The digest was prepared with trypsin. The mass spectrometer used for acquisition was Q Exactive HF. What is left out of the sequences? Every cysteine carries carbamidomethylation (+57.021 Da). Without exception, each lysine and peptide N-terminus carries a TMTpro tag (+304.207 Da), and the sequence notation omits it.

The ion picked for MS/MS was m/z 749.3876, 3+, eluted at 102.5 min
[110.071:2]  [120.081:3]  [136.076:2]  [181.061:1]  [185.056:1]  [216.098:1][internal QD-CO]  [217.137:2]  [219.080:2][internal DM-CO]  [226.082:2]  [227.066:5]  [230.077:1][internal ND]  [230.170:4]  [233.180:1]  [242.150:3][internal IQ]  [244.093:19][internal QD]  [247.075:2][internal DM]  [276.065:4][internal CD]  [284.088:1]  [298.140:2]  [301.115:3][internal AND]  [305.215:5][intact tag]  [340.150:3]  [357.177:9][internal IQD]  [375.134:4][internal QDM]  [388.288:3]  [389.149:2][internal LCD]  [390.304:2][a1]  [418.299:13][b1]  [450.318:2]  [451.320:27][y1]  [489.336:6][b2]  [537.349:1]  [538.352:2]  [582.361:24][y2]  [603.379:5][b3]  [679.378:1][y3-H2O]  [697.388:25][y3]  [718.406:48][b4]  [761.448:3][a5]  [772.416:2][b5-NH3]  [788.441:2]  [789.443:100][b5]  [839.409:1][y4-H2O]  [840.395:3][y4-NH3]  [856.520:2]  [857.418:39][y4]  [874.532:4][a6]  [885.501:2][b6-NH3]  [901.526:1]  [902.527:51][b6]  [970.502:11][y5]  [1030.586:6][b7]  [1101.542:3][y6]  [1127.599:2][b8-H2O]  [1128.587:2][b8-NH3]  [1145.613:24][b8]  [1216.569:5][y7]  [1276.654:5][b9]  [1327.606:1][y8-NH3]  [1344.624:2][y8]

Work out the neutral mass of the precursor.
It is 2245.141 Da, since (m/z − 1.00728) × 3 gives that value.

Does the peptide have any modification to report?
None to report.

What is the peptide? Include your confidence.
IANDAIQDMLCDMK (prob. 0.99)